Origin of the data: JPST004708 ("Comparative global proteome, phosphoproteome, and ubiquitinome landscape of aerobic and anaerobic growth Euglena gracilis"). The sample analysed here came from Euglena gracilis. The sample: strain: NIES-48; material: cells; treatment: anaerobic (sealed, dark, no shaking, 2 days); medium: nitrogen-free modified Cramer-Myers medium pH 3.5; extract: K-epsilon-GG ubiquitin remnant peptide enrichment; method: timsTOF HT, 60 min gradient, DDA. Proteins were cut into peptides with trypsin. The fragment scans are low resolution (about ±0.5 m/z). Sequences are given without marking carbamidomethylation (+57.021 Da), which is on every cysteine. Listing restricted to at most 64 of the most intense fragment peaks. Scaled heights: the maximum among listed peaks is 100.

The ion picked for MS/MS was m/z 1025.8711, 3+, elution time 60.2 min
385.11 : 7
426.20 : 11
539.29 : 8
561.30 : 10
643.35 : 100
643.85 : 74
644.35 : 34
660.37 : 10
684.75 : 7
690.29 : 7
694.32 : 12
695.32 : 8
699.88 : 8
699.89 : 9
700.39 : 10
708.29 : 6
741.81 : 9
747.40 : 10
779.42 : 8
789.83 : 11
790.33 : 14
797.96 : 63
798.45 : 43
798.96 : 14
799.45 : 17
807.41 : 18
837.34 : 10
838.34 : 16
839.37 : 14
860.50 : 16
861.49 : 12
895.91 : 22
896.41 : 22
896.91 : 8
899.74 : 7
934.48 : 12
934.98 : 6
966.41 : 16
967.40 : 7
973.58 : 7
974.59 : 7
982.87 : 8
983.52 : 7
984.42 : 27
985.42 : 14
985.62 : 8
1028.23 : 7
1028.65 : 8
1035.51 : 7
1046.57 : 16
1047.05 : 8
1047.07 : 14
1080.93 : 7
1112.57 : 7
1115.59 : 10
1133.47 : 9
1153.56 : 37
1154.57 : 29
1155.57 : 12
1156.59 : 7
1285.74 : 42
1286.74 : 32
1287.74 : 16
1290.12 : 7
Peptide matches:
  ETLSNYEFPGDDIPVIPGSALLSVEALTK, fairly confident
Mods: none | Chemical formula: C139H219N31O47 | Precursor error: +7.0 ppm | Explained intensity: 39% | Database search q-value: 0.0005 | Source protein: Elongation factor Tu, chloroplastic (tufA, P02991) | Precursor neutral mass: 3074.591 Da | Residues whose order the peaks leave open: E1-Y6, P9-I13, P17-A20, E25-K29
Assignments:
385.11 : 7 ?
426.20 : 11 ?
539.29 : 8 ?
561.30 : 10 y5
643.35 : 100 ?
643.85 : 74 y13++
644.35 : 34 ?
660.37 : 10 y6
684.75 : 7 ?
690.29 : 7 b6-H2O
694.32 : 12 ?
695.32 : 8 ?
699.88 : 8 ?
699.89 : 9 ?
700.39 : 10 y14++
708.29 : 6 b6
741.81 : 9 ?
747.40 : 10 y7
779.42 : 8 ?
789.83 : 11 ?
790.33 : 14 b14++
797.96 : 63 y16++
798.45 : 43 ?
798.96 : 14 ?
799.45 : 17 ?
807.41 : 18 ?
837.34 : 10 b7
838.34 : 16 ?
839.37 : 14 ?
860.50 : 16 y8
861.49 : 12 ?
895.91 : 22 ?
896.41 : 22 b16++
896.91 : 8 ?
899.74 : 7 ?
934.48 : 12 ?
934.98 : 6 ?
966.41 : 16 b8-H2O
967.40 : 7 ?
973.58 : 7 y9
974.59 : 7 ?
982.87 : 8 ?
983.52 : 7 ?
984.42 : 27 b8
985.42 : 14 b8 13C
985.62 : 8 ?
1028.23 : 7 ?
1028.65 : 8 ?
1035.51 : 7 ?
1046.57 : 16 y21++
1047.05 : 8 ?
1047.07 : 14 ?
1080.93 : 7 ?
1112.57 : 7 ?
1115.59 : 10 ?
1133.47 : 9 ?
1153.56 : 37 ?
1154.57 : 29 ?
1155.57 : 12 ?
1156.59 : 7 ?
1285.74 : 42 y13
1286.74 : 32 y13 13C
1287.74 : 16 ?
1290.12 : 7 ?